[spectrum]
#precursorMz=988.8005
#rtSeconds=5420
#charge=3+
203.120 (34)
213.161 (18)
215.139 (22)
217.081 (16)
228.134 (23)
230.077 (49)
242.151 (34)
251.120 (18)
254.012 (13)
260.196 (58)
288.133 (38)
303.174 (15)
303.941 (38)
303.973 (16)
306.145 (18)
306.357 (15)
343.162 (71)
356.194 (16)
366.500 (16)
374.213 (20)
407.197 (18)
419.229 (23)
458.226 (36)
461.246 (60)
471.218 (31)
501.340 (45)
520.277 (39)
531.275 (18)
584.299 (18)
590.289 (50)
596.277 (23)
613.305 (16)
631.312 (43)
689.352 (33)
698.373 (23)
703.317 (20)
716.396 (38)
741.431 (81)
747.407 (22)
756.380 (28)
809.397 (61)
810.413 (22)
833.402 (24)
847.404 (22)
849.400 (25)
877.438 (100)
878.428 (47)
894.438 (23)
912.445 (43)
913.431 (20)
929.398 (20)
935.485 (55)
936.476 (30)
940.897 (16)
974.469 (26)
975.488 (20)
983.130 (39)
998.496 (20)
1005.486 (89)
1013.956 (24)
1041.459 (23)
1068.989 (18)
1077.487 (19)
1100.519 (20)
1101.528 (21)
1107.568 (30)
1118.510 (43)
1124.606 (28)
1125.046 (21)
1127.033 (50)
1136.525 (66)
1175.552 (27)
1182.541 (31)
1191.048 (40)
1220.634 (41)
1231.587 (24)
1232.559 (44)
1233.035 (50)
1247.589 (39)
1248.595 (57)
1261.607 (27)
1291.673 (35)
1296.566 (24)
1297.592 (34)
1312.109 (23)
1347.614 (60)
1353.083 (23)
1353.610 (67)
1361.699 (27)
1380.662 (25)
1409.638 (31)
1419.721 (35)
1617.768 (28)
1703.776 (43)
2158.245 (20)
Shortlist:
* NDLQLQVQAEADGLADAEERC[+57.0215]DQLIK + a sodium ion in place of a proton (+21.982 Da) (site open) - 0.90
Protein match: Myosin-4 (Myh4, Q5SX39); Position in protein: 889-914; Organism: Mus musculus
Annotated peaks: b2 (230.077), GLA internal (242.151), y2 (260.196), b3 (343.162), QVQ internal (356.194), b4 (471.218), y4 (501.340), y8^2+ (531.275), b5 (584.299), y10^2+ (631.312), y14^2+ (809.397), y24^3+ (912.445), y16^2+ (913.431), precursor-NH3^3+ (983.130), y19-NH3^2+ (1068.989), y19^2+ (1077.487), y20-NH3^2+ (1118.510), y20^2+ (1127.033), y21-NH3^2+ (1182.541), y21^2+ (1191.048), b22^2+ (1232.559), y22^2+ (1247.589), y10 (1261.607), b23^2+ (1296.566), b12 (1347.614), b24^2+ (1353.083), b25^2+ (1409.638), y14 (1617.768), b16 (1703.776)

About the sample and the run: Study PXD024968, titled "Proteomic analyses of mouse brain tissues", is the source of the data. The analysed material came from Mus musculus. Cleavage enzyme: trypsin. Fragmentation by HCD; spectra measured on Q Exactive HF.